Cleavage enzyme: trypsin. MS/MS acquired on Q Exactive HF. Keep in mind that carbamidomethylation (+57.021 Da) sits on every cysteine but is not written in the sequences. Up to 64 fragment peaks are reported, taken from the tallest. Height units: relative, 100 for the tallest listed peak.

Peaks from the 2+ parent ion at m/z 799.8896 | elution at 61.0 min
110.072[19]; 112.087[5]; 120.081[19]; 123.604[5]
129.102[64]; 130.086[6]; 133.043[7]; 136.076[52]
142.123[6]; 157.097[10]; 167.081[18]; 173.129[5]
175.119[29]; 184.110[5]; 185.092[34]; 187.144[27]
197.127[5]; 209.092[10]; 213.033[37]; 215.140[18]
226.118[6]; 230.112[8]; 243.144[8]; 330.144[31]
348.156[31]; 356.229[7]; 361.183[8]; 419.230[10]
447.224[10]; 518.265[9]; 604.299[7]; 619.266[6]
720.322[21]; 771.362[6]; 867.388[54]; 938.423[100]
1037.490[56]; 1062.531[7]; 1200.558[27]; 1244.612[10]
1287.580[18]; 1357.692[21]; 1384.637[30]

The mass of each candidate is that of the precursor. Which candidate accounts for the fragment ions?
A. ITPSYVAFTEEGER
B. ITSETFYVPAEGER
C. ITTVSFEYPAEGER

A, that is, ITPSYVAFTEEGER. The matched b and y ions number 11 for A, 4 for B and 4 for C.

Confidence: 0.99
Peak identities:
  938.423 y8
  1037.490 y9
  867.388 y7
  136.076 imm(Y)
  185.092 int(PS)
  330.144 int(PSY-H2O)
  348.156 int(PSY)
  1384.637 y12
  175.119 y1
  187.144 a2
  1200.558 y10
  720.322 y6
  120.081 imm(F)
  1287.580 y11
  215.140 b2
  167.081 int(PS-H2O)
  157.097 int(PS-CO)
  419.230 int(VAFT)
  447.224 int(PSYV)
  518.265 int(PSYVA)
  361.183 y3
  619.266 y5
  197.127 b2-H2O
  112.087 imm(R-NH3)